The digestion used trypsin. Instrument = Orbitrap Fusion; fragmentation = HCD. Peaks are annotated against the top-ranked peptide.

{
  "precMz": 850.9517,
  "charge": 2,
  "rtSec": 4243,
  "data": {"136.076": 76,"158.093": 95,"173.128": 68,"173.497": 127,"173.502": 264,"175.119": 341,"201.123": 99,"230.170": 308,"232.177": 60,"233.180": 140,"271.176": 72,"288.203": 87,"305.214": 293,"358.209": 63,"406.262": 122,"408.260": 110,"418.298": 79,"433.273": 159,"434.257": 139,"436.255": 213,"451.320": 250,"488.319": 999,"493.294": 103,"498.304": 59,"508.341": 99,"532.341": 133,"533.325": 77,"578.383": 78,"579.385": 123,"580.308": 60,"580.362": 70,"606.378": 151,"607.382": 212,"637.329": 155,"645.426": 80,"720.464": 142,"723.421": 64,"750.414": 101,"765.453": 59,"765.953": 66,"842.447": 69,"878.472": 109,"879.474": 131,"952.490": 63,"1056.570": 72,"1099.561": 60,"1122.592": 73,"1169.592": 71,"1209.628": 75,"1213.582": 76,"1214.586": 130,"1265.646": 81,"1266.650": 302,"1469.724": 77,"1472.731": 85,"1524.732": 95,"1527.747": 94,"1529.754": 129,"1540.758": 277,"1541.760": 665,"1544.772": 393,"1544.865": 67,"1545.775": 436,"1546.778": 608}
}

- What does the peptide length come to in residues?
  Number of residues: 13.

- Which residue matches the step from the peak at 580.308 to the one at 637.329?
  A residue mass of 57.021, that of glycine (G), matches the observed gap of 57.021.

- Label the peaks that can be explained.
  y1 +R 175.12, y2 +L 288.20, y4 +IS 488.32, y12 1265.65, b1 +(tmtpro)-M 436.26, b3 +GS 580.31, b4 +G 637.33, b5 +I 750.41, b6 +Q 878.47, b9 +YGD 1213.58, y1-NH3 158.09, y2-NH3 271.18, y3-NH3 358.21, a1 408.26, imm. Y 136.08, intact tag 305.21

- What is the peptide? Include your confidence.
    (tmtpro)-MGSGIQYGDISLR - 99%

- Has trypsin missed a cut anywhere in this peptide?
  Missed cleavages: none.

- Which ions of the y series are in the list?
  y1, y2, y4 and y12.

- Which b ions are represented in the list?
  b1, b3, b4, b5, b6 and b9.